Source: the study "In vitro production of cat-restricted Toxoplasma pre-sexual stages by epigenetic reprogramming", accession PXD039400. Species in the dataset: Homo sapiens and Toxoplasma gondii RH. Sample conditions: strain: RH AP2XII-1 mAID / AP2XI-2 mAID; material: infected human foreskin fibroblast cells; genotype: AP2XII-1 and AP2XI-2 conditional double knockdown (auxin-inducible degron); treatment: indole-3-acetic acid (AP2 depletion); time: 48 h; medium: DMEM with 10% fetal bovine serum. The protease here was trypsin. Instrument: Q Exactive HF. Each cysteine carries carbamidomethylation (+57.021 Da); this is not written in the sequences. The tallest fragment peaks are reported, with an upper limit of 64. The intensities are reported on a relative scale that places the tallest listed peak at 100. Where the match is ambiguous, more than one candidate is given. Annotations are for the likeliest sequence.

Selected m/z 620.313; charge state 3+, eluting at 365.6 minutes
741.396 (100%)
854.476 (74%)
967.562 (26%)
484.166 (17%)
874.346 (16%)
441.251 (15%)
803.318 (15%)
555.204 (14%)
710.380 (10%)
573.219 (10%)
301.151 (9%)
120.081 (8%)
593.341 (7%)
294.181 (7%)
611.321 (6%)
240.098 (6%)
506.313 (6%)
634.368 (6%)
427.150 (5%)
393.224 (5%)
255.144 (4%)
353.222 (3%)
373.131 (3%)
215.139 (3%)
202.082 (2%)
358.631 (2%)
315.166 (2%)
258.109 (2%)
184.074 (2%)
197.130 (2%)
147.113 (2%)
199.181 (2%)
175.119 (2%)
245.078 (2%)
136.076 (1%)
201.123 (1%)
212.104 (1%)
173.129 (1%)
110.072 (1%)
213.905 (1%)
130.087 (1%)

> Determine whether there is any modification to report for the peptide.
No, none.

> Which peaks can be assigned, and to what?
  147.11 y1 +K
  294.18 y2 +F
  441.25 y3 +F
  741.40 y6 +SNV
  854.48 y7 +L
  967.56 y8 +L
  258.11 b2 +EQ
  573.22 b5 +EDA
  130.09 y1-17
  240.10 b2-18
  484.17 b4-18
  555.20 b5-18
  803.32 b7-18
  173.13 int(LS-28)
  201.12 int(LS)
  202.08 int(SN)
  245.08 int(ED)
  301.15 int(SNV)
  315.17 int(LSN)
  120.08 imm. F

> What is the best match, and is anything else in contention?
EQEDAFTALLSNVFFK - confident, 99%

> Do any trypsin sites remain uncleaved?
No missed cleavages.

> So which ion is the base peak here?
m/z 741.396 is due to y6, that is, the last 6 residues (SNVFFK), charge 1+.

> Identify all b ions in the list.
b2 and b5.

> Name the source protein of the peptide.
tRNA (Uracil-5-)-methyltransferase (BN1205_001350, B6KHN4, Toxoplasma gondii), residues 61 to 76.